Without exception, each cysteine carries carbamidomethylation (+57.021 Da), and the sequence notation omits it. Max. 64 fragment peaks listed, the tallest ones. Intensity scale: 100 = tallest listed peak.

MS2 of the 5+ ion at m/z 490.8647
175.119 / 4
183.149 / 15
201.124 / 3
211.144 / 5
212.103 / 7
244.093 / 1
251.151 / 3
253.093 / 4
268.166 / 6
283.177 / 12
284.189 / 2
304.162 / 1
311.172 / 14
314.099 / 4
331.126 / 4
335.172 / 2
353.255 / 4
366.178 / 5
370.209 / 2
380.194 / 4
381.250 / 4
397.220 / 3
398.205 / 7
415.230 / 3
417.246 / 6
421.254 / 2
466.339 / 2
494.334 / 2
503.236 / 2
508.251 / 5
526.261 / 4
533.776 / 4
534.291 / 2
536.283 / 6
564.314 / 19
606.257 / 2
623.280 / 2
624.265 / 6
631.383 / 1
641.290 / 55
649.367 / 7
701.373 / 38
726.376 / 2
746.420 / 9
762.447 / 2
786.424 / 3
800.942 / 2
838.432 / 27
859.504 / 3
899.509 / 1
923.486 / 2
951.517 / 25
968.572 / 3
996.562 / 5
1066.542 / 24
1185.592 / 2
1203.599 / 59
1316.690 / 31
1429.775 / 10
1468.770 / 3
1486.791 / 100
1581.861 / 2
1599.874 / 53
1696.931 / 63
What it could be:
- PGGVSQDLPLGLLHDIHHFIER 0.99
Modifications: none
Formula: C111H172N32O31
Bonds covered: 19 of 21
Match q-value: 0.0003
Measured neutral mass: 2449.287 Da
Stretches of unproven order: P1-G3
Assignments: 175.119 is y1, 304.162 is y2, 417.246 is y3, 564.314 is y4, 701.373 is y5, 838.432 is y6, 951.517 is y7, 1066.542 is y8, 533.776 is y8²⁺, 1203.599 is y9, 1316.690 is y10, 1429.775 is y11, 1486.791 is y12, 1599.874 is y13, 1696.931 is y14, 212.103 is b3, 311.172 is b4, 398.205 is b5, 526.261 is b6, 641.290 is b7, 1185.592 is y9-H2O, 1468.770 is y12-H2O, 1581.861 is y13-H2O, 380.194 is b5-H2O, 508.251 is b6-H2O, 623.280 is b7-H2O, 624.265 is b7-NH3, 283.177 is a4, 370.209 is a5, 183.149 is int LP-CO, 211.144 is int LP, 244.093 is int QD, 251.151 is int LH, 253.093 is int HD, 268.166 is int PLG, 331.126 is int SQD, 366.178 is int LHD, 381.250 is int LPLG, 421.254 is int GLLH, 494.334 is int PLGLL, 503.236 is int HDIH

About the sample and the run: Experimental condition: organism: Cuerna striata; material: spermatostyles (pooled from several males); extract: SDS-PAGE gel slice, in-gel tryptic digest; fraction: gel slice 2. For digestion, trypsin was used. Instrument: Orbitrap Fusion Lumos.